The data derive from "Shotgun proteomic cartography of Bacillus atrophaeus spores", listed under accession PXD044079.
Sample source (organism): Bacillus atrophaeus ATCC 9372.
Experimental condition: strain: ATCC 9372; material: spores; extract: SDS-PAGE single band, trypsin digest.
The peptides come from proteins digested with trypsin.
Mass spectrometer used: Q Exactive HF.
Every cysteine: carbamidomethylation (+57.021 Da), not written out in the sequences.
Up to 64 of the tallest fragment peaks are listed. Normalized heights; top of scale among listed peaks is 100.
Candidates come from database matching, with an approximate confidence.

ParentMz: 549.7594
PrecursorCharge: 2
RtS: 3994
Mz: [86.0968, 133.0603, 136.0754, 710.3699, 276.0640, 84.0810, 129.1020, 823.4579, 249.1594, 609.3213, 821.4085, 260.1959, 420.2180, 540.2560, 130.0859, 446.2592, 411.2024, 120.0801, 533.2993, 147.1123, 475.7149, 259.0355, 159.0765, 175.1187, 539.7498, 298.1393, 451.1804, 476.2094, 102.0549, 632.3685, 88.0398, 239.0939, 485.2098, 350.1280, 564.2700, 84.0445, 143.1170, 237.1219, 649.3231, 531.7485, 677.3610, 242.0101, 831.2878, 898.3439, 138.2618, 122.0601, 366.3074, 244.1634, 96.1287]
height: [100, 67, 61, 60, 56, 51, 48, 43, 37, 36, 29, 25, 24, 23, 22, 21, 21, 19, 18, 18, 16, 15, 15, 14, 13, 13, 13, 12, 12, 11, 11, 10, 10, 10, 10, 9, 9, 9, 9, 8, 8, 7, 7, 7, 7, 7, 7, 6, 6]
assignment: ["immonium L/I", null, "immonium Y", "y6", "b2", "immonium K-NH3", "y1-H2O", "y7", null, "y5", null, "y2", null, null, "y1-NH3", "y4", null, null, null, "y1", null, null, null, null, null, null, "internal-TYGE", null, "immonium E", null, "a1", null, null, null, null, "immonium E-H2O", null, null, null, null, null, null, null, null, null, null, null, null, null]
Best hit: DCLTYGELK [very strong, 99%]
Mods: only the fixed ones | Elemental formula: C47H75N11O17S | Calculated monoisotopic mass: 1097.5063 Da | Error: -1.9 ppm | Share of listed intensity explained: 55% | Backbone bonds with an ion: 6 of 8 | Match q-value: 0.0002 | From protein: PRC-barrel domain-containing protein (BATR1942_11460, A0ABM5LZD8) | Position in protein: 81-89 | Residues the ladder does not order: D1-C2, G6-E7